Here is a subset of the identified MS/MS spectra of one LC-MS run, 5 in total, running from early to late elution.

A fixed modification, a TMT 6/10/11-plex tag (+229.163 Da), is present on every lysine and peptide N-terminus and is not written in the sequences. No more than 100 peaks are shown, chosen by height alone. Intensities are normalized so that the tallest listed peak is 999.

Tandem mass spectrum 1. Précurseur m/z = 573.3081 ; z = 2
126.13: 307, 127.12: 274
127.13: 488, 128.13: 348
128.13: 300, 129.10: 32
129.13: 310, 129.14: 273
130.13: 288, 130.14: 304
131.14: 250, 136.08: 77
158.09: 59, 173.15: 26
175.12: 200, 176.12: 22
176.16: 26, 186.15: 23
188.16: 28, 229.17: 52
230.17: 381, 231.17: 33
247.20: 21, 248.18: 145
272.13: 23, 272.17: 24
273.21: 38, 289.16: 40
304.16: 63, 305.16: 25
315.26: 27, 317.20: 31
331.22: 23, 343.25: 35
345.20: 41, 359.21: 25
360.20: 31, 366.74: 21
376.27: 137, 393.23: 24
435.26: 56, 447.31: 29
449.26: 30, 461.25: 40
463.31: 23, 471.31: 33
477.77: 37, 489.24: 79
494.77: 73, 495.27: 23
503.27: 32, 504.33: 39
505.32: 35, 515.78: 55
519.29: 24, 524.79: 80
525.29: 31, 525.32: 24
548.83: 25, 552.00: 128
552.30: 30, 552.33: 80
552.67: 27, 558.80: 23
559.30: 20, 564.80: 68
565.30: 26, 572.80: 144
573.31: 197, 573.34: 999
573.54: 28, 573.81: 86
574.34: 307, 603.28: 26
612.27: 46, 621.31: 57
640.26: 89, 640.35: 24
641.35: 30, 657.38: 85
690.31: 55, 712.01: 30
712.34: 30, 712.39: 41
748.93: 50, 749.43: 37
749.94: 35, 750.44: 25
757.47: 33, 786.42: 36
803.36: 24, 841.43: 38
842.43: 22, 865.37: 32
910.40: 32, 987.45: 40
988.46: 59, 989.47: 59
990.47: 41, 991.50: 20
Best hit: LQADEQGR (secure, 99%)
Error: -2.0 ppm
Protein: Tyrosine-protein phosphatase (Ptpmeg, Q9W0R3)
Residues: 507-514
Observed mass: 1144.602 Da
Residues whose order the peaks leave open: A3-D4, Q6-G7
Fragment matches: 175.12 y(1) +R | 360.20 y(3) +QG | 489.24 y(4) +E | 803.36 y(7) +QAD | 343.25 b(1) +L | 471.31 b(2) +Q | 657.38 b(4) +AD | 786.42 b(5) +E | 158.09 y(1)-NH3 | 525.32 b(3)-NH3 | 640.35 b(4)-NH3 | 315.26 a(1) | 573.31 precursor++ | 230.17 tag ion | 126.13 tag reporter | 127.12 tag reporter | 127.13 tag reporter | 128.13 tag reporter | 128.13 tag reporter | 129.13 tag reporter | 129.14 tag reporter | 130.13 tag reporter | 130.14 tag reporter | 131.14 tag reporter | 176.12 y(1) isotope | 231.17 tag ion isotope | 573.81 precursor++ isotope

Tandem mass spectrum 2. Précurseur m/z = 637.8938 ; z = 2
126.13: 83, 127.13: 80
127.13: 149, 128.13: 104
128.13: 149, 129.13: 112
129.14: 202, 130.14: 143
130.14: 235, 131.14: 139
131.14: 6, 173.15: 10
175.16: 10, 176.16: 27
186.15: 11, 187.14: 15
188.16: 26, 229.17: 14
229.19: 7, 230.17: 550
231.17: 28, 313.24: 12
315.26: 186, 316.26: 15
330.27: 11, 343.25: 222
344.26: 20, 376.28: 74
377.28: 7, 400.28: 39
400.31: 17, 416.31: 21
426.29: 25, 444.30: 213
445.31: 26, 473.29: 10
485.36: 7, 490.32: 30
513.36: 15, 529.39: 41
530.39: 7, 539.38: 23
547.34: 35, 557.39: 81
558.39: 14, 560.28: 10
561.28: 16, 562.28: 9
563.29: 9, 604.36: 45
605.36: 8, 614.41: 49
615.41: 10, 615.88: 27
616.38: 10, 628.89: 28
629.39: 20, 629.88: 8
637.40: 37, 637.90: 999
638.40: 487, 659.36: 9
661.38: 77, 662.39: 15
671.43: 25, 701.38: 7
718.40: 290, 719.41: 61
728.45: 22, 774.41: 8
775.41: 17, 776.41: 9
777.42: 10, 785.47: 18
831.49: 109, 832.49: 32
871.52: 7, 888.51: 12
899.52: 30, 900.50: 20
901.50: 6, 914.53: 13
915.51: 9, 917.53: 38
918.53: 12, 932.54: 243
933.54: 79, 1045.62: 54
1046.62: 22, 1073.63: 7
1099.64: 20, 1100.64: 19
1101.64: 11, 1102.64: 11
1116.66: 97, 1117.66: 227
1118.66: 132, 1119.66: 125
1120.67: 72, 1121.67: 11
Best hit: ITIGGGGNK (secure, 99%)
Error: -2.3 ppm
Protein: Endoplasmic reticulum transmembrane protein (Dmel\CG13887, Q9W0M4)
Residues: 218-226
Observed mass: 1273.773 Da
Residues whose order the peaks leave open: none
Fragment matches: 376.28 y(1) +K | 490.32 y(2) +N | 547.34 y(3) +G | 604.36 y(4) +G | 661.38 y(5) +G | 718.40 y(6) +G | 831.49 y(7) +I | 932.54 y(8) +T | 343.25 b(1) +I | 444.30 b(2) +T | 557.39 b(3) +I | 614.41 b(4) +G | 671.43 b(5) +G | 728.45 b(6) +G | 785.47 b(7) +G | 899.52 b(8) +N | 473.29 y(2)-NH3 | 701.38 y(6)-NH3 | 914.53 y(8)-H2O | 915.51 y(8)-NH3 | 426.29 b(2)-H2O | 539.38 b(3)-H2O | 315.26 a(1) | 416.31 a(2) | 529.39 a(3) | 871.52 a(8) | 628.89 precursor-H2O++ | 637.90 precursor++ | 230.17 tag ion | 126.13 tag reporter | 127.13 tag reporter | 127.13 tag reporter | 128.13 tag reporter | 128.13 tag reporter | 129.13 tag reporter | 129.14 tag reporter | 130.14 tag reporter | 130.14 tag reporter | 131.14 tag reporter | 131.14 tag reporter | 231.17 tag ion isotope | 316.26 a(1) isotope | 344.26 b(1) isotope | 377.28 y(1) isotope | 445.31 b(2) isotope | 530.39 a(3) isotope | 558.39 b(3) isotope | 605.36 y(4) isotope | 615.41 b(4) isotope | 638.40 precursor++ isotope | 662.39 y(5) isotope | 719.41 y(6) isotope | 832.49 y(7) isotope | 933.54 y(8) isotope

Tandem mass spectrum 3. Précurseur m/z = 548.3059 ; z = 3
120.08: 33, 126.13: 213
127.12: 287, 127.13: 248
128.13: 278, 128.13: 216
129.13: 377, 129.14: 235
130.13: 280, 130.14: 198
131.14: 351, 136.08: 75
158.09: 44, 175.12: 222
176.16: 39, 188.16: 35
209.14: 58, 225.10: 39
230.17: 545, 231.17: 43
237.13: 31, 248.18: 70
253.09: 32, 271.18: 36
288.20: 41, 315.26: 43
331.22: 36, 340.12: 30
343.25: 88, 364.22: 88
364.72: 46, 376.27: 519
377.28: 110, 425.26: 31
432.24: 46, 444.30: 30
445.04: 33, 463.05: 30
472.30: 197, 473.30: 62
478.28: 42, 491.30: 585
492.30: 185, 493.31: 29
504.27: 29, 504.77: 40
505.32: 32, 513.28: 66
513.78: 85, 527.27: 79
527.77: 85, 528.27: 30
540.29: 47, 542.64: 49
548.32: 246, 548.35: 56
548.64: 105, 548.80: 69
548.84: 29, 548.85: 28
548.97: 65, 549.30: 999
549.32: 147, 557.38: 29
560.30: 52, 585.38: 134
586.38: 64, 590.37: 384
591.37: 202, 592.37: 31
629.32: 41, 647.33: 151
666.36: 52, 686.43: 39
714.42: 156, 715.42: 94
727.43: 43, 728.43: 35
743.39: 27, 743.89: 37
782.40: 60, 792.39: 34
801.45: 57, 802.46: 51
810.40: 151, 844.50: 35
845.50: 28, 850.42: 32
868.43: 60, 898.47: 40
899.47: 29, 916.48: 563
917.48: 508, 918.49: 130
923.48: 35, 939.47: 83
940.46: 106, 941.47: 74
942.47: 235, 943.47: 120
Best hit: LELESDHVDK (secure, 99%)
Error: -1.3 ppm
Protein: Gag protein (gag, O96739)
Residues: 138-147
Observed mass: 1641.896 Da
Residues whose order the peaks leave open: none
Fragment matches: 376.27 y(1) +K | 491.30 y(2) +D | 590.37 y(3) +V | 727.43 y(4) +H | 364.22 y(4)++ | 343.25 b(1) +L | 472.30 b(2) +E | 585.38 b(3) +L | 714.42 b(4) +E | 801.45 b(5) +S | 916.48 b(6) +D | 527.27 b(7)++ +H | 898.47 b(6)-H2O | 315.26 a(1) | 444.30 a(2) | 557.38 a(3) | 686.43 a(4) | 209.14 int HV-CO | 225.10 int DH-CO | 237.13 int HV | 253.09 int DH | 340.12 int SDH | 230.17 tag ion | 126.13 tag reporter | 127.12 tag reporter | 127.13 tag reporter | 128.13 tag reporter | 128.13 tag reporter | 129.13 tag reporter | 129.14 tag reporter | 130.13 tag reporter | 130.14 tag reporter | 131.14 tag reporter | 231.17 tag ion isotope | 364.72 y(4)++ isotope | 377.28 y(1) isotope | 473.30 b(2) isotope | 492.30 y(2) isotope | 493.31 y(2) 2nd isotope | 527.77 b(7)++ isotope | 528.27 b(7)++ 2nd isotope | 586.38 b(3) isotope | 591.37 y(3) isotope | 592.37 y(3) 2nd isotope | 715.42 b(4) isotope | 728.43 y(4) isotope | 802.46 b(5) isotope | 899.47 b(6)-H2O isotope | 917.48 b(6) isotope | 918.49 b(6) 2nd isotope

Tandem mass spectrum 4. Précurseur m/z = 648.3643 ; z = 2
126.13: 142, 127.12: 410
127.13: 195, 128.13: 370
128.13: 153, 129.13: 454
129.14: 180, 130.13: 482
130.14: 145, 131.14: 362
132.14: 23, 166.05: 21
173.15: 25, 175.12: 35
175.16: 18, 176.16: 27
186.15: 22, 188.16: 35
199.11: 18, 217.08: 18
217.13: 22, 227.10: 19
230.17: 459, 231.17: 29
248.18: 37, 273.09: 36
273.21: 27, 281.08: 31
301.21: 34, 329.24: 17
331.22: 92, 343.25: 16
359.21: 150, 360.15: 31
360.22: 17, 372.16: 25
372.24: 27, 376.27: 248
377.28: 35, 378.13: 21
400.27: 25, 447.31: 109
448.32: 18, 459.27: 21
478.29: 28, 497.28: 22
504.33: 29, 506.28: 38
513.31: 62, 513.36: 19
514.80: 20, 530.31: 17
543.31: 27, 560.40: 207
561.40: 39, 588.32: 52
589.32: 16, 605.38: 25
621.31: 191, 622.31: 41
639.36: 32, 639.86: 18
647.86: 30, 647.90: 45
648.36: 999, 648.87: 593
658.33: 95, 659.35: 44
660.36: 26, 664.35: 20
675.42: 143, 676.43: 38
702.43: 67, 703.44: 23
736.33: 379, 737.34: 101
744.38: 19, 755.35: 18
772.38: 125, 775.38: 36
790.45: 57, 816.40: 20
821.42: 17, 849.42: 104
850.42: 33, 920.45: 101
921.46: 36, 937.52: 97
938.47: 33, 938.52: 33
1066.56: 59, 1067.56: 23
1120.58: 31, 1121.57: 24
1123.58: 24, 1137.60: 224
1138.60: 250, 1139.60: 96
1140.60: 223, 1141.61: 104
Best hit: EFDDLAK (secure, 99%)
Error: -2.6 ppm
Protein: Glutamate synthase [NADH] (Glts, M9NFH8)
Residues: 177-183
Observed mass: 1294.714 Da
Residues whose order the peaks leave open: none
Fragment matches: 376.27 y(1) +K | 447.31 y(2) +A | 560.40 y(3) +L | 675.42 y(4) +D | 790.45 y(5) +D | 937.52 y(6) +F | 359.21 b(1) +E | 506.28 b(2) +F | 621.31 b(3) +D | 736.33 b(4) +D | 849.42 b(5) +L | 920.45 b(6) +A | 331.22 a(1) | 478.29 a(2) | 821.42 a(5) | 639.36 precursor-H2O++ | 648.36 precursor++ | 378.13 int FDD | 230.17 tag ion | 126.13 tag reporter | 127.12 tag reporter | 127.13 tag reporter | 128.13 tag reporter | 128.13 tag reporter | 129.13 tag reporter | 129.14 tag reporter | 130.13 tag reporter | 130.14 tag reporter | 131.14 tag reporter | 231.17 tag ion isotope | 360.22 b(1) isotope | 377.28 y(1) isotope | 448.32 y(2) isotope | 561.40 y(3) isotope | 622.31 b(3) isotope | 639.86 precursor-H2O++ isotope | 648.87 precursor++ isotope | 676.43 y(4) isotope | 737.34 b(4) isotope | 850.42 b(5) isotope | 921.46 b(6) isotope | 938.52 y(6) isotope

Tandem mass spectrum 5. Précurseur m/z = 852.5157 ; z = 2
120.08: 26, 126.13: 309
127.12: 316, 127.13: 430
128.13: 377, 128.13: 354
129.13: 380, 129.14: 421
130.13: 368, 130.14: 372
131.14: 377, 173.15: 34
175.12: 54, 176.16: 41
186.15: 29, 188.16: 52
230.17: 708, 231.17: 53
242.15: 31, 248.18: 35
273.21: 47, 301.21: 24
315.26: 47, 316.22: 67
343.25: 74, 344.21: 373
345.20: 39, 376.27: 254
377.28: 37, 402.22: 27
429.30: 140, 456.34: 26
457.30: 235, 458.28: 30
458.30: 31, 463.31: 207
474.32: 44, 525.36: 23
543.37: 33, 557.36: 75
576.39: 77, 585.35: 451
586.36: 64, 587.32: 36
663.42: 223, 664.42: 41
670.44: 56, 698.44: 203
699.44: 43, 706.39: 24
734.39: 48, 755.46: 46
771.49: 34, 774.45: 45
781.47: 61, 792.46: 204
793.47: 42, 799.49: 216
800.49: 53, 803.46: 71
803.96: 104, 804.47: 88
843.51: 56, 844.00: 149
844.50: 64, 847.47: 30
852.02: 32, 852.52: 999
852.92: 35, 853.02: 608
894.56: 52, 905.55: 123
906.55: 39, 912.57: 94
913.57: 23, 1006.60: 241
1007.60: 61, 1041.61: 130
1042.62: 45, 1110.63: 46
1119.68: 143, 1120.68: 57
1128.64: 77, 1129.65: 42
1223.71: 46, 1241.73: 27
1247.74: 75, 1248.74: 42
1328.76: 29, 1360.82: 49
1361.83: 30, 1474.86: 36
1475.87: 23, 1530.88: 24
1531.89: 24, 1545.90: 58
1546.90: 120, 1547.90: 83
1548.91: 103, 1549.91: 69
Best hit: NLQLTIESLSK (secure, 99%)
Error: -3.9 ppm
Protein: Exocyst complex component 4 (Sec8, Q9VNH6)
Residues: 548-558
Observed mass: 1703.017 Da
Residues whose order the peaks leave open: none
Fragment matches: 376.27 y(1) +K | 463.31 y(2) +S | 576.39 y(3) +L | 663.42 y(4) +S | 792.46 y(5) +E | 905.55 y(6) +I | 1006.60 y(7) +T | 1119.68 y(8) +L | 1247.74 y(9) +Q | 1360.82 y(10) +L | 344.21 b(1) +N | 457.30 b(2) +L | 585.35 b(3) +Q | 698.44 b(4) +L | 799.49 b(5) +T | 912.57 b(6) +I | 1041.61 b(7) +E | 1128.64 b(8) +S | 1241.73 b(9) +L | 1328.76 b(10) +S | 774.45 y(5)-H2O | 781.47 b(5)-H2O | 894.56 b(6)-H2O | 1110.63 b(8)-H2O | 1223.71 b(9)-H2O | 316.22 a(1) | 429.30 a(2) | 557.36 a(3) | 670.44 a(4) | 771.49 a(5) | 843.51 precursor-H2O++ | 844.00 precursor-NH3++ | 852.52 precursor++ | 242.15 int LQ | 230.17 tag ion | 126.13 tag reporter | 127.12 tag reporter | 127.13 tag reporter | 128.13 tag reporter | 128.13 tag reporter | 129.13 tag reporter | 129.14 tag reporter | 130.13 tag reporter | 130.14 tag reporter | 131.14 tag reporter | 231.17 tag ion isotope | 377.28 y(1) isotope | 458.30 b(2) isotope | 586.36 b(3) isotope | 664.42 y(4) isotope | 699.44 b(4) isotope | 793.47 y(5) isotope | 800.49 b(5) isotope | 844.50 precursor-NH3++ isotope | 853.02 precursor++ isotope | 906.55 y(6) isotope | 913.57 b(6) isotope | 1007.60 y(7) isotope | 1042.62 b(7) isotope | 1120.68 y(8) isotope | 1129.65 b(8) isotope | 1248.74 y(9) isotope | 1361.83 y(10) isotope

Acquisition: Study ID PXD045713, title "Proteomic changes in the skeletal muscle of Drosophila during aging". Sample origin: Drosophila melanogaster. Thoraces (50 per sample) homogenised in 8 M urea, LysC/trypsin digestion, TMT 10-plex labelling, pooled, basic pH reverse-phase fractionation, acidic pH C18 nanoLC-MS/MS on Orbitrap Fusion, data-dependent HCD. Recorded for this sample: run type: fraction series; strain: w1118; material: thorax (skeletal muscle), male; mixed conditions: age 1 week and 8 weeks; fraction: 5. The sample was digested using trypsin. Fragmentation was carried out by HCD, with Orbitrap Fusion as the instrument.